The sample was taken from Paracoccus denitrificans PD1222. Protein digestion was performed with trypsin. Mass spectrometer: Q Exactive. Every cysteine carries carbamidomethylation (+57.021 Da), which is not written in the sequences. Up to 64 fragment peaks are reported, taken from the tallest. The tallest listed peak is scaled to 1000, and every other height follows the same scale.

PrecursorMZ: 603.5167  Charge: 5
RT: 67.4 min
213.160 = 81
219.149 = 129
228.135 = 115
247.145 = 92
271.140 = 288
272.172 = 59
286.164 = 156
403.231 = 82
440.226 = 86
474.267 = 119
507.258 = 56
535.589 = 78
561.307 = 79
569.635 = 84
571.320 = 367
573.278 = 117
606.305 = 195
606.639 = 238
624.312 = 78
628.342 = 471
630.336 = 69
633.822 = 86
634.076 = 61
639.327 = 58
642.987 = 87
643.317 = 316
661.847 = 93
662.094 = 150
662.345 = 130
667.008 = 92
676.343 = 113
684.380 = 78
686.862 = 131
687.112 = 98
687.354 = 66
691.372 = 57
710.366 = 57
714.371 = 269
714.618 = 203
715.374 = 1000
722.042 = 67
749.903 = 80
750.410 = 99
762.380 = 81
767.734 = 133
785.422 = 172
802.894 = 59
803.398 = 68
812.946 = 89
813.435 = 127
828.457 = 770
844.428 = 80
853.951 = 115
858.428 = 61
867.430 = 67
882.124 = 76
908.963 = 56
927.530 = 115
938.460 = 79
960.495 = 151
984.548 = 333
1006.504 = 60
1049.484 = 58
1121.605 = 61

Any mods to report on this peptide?
No, nothing to report.

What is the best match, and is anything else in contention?
AAQVLTEHGATEVHAYITHGVLSGPAVER (prob. 0.90); alternatively AAQLLTDHGATEVHAYITHGVLSGPAVER (prob. 0.10)
Another sequence also explains some of the peaks.

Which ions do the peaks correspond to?
403.231 → y3
474.267 → y4
571.320 → y5
286.164 → y5^2+
628.342 → y6
715.374 → y7
828.457 → y8
927.530 → y9
984.548 → y10
1121.605 → y11
561.307 → y11^2+
749.903 → y14^2+
785.422 → y15^2+
853.951 → y16^2+
569.635 → y16^3+
722.042 → y21^3+
767.734 → y22^3+
844.428 → y24^3+
882.124 → y25^3+
271.140 → b3
960.495 → b10-H2O
938.460 → b18-NH3^2+
1006.504 → b19-H2O^2+
213.160 → internal VL
228.135 → internal QV
750.410 → y14^2+ isotope

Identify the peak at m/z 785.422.
m/z 785.422 is y15^2+: the last 15 residues (AYITHGVLSGPAVER), charge 2+.

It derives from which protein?
Ribose-phosphate pyrophosphokinase (prs, A1B8P5), residues 242 to 270.

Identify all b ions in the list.
b3.